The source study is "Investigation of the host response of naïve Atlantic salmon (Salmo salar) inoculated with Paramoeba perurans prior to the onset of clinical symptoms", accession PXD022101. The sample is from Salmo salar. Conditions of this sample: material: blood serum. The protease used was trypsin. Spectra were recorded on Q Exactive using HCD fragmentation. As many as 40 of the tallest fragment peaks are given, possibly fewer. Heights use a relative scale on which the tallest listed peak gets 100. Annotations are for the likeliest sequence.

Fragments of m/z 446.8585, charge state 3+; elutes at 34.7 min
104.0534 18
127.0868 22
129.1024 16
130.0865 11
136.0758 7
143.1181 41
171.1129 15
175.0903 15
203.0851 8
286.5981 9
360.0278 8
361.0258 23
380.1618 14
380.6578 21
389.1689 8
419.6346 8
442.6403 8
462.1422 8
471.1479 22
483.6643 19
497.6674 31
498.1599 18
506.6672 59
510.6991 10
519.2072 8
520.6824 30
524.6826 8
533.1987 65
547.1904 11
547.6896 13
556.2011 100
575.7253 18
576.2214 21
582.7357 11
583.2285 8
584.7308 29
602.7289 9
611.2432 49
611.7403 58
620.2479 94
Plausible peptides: no peptide assigned